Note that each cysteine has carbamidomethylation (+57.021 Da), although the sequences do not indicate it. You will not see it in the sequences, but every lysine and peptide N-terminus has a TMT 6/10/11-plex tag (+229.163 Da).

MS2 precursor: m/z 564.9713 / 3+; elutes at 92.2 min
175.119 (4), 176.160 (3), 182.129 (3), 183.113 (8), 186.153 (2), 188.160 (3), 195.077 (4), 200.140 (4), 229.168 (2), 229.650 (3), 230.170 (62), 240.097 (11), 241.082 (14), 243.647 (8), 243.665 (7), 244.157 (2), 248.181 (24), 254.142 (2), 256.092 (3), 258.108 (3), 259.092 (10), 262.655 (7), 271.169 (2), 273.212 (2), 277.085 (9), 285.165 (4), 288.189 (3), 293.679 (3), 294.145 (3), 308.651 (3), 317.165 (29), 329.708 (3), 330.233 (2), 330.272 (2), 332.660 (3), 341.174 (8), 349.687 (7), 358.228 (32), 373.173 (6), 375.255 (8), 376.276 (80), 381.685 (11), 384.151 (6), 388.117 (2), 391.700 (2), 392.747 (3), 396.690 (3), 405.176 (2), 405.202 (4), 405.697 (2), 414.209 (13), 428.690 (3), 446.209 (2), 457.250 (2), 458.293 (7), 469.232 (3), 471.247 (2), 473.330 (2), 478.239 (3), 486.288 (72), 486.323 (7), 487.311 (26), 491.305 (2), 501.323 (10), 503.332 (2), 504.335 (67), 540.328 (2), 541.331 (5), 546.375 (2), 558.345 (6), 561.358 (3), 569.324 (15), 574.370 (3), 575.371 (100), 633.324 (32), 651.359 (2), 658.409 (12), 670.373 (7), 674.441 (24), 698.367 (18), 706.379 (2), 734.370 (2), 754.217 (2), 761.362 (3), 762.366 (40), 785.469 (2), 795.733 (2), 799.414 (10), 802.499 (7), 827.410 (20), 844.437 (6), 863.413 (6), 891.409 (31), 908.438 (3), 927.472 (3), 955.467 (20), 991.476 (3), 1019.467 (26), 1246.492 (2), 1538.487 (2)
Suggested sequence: QQM(+15.99)EEQVAQK
Match probability: 99%
Molecular formula: C65[13C]8H123N17[15N]2O24S
Calculated mass: 1691.8918 Da
Precursor mass error: +0.2 ppm
Intensity explained: 71%
Backbone bonds with an ion: 9 of 9
Protein's organism: Homo sapiens
Order taken from the database: none
Peaks accounted for:
intact tag 230.170
EQ-H2O internal 240.097
EE-H2O internal 241.082
y2-NH3++ 244.157
EQ internal 258.108
EE internal 259.092
M(+15.99)E internal 277.085
y3++ 288.189
a1 330.233
b1 358.228
y1 376.276
a2 458.293
b2 486.288
y2-H2O 486.323
y2-NH3 487.311
y2 504.335
y3-NH3 558.345
b3-CH4SO 569.324
y3 575.371
b3 633.324
y4 674.441
b4-CH4SO 698.367
a4 734.370
b4 762.366
y5-NH3 785.469
y5 802.499
b5-CH4SO 827.410
a5 863.413
b5 891.409
b6-CH4SO 955.467
a6 991.476
b6 1019.467

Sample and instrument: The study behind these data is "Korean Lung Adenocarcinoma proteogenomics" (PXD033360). Species of origin: Homo sapiens. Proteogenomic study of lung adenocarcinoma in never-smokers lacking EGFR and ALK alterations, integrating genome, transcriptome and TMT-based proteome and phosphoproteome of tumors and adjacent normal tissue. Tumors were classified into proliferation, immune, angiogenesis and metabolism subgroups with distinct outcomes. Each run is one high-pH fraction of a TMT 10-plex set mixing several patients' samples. Conditions of this sample: material: lung tissue; clinical group: never-smoker lung adenocarcinoma without EGFR or ALK alteration; extract: tryptic peptides, high-pH reversed-phase fraction, global proteome; fraction: 17. Peptides were generated by digestion with trypsin. Instrument = Q Exactive; fragmentation = HCD.